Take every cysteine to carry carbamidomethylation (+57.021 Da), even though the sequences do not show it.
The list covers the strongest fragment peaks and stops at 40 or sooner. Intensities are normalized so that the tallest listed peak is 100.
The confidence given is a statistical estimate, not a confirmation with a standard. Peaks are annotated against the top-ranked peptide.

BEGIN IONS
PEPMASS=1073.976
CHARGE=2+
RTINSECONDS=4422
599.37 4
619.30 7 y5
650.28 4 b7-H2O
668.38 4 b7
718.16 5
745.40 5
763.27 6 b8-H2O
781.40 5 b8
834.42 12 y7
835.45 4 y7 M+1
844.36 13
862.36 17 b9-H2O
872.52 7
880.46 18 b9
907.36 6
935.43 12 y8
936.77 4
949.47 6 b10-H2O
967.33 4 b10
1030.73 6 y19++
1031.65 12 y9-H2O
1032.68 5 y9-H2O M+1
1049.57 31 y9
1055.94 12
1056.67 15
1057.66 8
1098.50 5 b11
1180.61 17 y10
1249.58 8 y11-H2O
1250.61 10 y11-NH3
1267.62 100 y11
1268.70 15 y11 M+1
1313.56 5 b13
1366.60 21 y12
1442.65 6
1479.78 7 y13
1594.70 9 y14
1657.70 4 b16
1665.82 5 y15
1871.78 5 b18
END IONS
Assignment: SGSYSADLVSMNTSQEDVEK
Chance of being right: 0.99
Chemical formula: C87H139N23O38S
Theoretical neutral mass: 2145.9372 Da
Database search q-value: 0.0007
Source protein: Folylpolyglutamate synthase (MET7, Q08645)
Position in protein: 463-482
Order taken from the database: G2-S5, S14-Q15, D17-V18, E19-K20

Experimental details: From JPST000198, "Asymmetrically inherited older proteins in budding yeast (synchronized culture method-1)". Species: Saccharomyces cerevisiae. The sample: material: daughter cells; treatment: alpha-factor synchronization; time: one cell cycle after G1 release; fraction: fraction 2. The digest was prepared with trypsin. MS/MS acquired on LTQ Orbitrap. Fragment m/z values are accurate only to about 0.5.